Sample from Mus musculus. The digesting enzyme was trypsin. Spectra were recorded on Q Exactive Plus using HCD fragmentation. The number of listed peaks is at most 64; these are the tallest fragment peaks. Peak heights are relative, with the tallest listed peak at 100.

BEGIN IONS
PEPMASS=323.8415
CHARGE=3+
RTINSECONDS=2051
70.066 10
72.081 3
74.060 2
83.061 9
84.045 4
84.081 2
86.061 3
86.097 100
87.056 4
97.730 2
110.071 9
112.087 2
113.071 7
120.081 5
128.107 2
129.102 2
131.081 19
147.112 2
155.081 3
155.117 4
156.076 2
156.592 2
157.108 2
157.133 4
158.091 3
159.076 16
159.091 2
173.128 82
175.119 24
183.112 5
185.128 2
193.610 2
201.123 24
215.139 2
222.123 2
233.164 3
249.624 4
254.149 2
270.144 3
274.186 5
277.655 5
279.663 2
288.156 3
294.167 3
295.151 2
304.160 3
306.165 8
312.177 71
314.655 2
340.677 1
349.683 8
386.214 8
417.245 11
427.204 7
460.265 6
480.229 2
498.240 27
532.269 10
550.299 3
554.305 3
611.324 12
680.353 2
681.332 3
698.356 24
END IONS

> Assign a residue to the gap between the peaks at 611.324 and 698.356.
A gap of 87.032 fits serine (S), residue mass 87.032.

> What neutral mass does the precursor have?
By the relation M = (m/z − 1.00728) × 3, M is 968.503 Da.

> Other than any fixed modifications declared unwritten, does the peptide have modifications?
No reportable modification.

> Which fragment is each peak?
| m/z | ion |
|---|---|
| 175.12 | y1 +R |
| 312.18 | y2 +H |
| 156.59 | y2(2+) |
| 427.20 | y3 +D |
| 498.24 | y4 +A |
| 249.62 | y4(2+) |
| 611.32 | y5 +L |
| 306.17 | y5(2+) |
| 698.36 | y6 +S |
| 349.68 | y6(2+) |
| 159.08 | b2 +AS |
| 157.11 | y1-H2O |
| 158.09 | y1-NH3 |
| 294.17 | y2-H2O |
| 295.15 | y2-NH3 |
| 480.23 | y4-H2O |
| 681.33 | y6-NH3 |
| 340.68 | y6-H2O(2+) |
| 254.15 | b3-H2O |
| 131.08 | a2 |
| 157.13 | int. LA-CO |
| 173.13 | int. SL-CO |
| 183.11 | int. SL-H2O |
| 185.13 | int. LA |
| 201.12 | int. SL |
| 270.14 | int. SLS-H2O |
| 288.16 | int. SLS |
| 86.10 | imm(L/I) |
| 110.07 | imm(H) |
| 112.09 | imm(R-NH3) |

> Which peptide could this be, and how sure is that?
1. ASLSLADHR: 99%